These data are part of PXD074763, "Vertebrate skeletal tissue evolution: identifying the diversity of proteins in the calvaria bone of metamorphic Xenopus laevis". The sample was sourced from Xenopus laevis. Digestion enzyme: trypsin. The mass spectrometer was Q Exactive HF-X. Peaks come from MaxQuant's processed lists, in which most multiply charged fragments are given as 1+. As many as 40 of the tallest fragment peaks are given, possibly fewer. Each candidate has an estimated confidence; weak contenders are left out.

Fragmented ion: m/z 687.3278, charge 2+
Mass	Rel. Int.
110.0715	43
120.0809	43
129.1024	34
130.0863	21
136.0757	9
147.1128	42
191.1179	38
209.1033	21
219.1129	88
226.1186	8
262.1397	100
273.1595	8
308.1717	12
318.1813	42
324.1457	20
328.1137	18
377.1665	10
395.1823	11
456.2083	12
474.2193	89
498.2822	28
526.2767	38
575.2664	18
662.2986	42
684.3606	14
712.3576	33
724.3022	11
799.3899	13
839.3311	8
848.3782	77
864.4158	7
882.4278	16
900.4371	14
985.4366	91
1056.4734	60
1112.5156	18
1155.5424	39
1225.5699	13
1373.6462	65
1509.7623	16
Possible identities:
1. FAVAHWSTPDDK | 99%
Precursor error: -0.1 ppm
Backbone bonds with an ion: 10 of 11
Specificity: one end was not made by the enzyme
Order not shown by the fragments: F1-A2
Labelled peaks:
y(2)	262.1397
y(8)	985.4366
y(4)	474.2193
b(2)	219.1129
y(7)	848.3782
prec	1373.6462
y(9)	1056.4734
immonium F	120.0809
immonium H	110.0715
y(1)	147.1128
y(6)	662.2986
b(3)	318.1813
y(10)	1155.5424
a(2)	191.1179
b(5)	526.2767
y(1)-H2O	129.1024
b(6)	712.3576
a(5)	498.2822
y(1)-NH3	130.0863
internal AH	209.1033
internal HW	324.1457
internal PDD	328.1137
b(10)	1112.5156
y(5)	575.2664
b(8)-H2O	882.4278
b(8)	900.4371
a(6)	684.3606
b(7)	799.3899
internal VAH	308.1717
y(4)-H2O	456.2083
internal AHW	395.1823
y(3)	377.1665